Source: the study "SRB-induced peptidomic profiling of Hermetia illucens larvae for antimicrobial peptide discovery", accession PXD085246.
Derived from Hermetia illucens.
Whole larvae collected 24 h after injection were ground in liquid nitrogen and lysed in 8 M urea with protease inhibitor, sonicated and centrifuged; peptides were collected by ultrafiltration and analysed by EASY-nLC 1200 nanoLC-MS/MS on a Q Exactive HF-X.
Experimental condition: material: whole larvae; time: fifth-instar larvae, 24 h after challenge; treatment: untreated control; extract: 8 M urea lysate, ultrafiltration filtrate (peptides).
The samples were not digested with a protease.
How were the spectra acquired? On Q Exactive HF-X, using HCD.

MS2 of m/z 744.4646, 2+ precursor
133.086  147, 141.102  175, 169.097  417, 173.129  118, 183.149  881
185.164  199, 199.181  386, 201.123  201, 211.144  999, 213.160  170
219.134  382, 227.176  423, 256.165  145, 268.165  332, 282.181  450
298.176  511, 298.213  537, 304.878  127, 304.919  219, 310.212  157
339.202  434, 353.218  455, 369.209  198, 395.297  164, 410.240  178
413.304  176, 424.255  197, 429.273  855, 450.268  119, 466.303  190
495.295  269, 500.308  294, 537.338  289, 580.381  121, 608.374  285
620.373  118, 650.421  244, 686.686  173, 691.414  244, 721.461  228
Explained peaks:
219.13 → y2
429.27 → y4
500.31 → y5
227.18 → b2
298.21 → b3
466.30 → b5
537.34 → b6
650.42 → b7
721.46 → b8
201.12 → y2-18
199.18 → a2
256.17 → internal-IAA
268.17 → internal-PAV
282.18 → internal-PAL
298.18 → internal-PLS
339.20 → internal-APAV
353.22 → internal-IAAP
Possible sequences: {"IIAAPALAPAVAPLSL": "99%"}
Modified residues: none | Monoisotopic mass: 1486.9123 Da | Mass error: +1.6 ppm | Intensity explained: 52% | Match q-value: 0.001 | Neutral mass: 1486.915 Da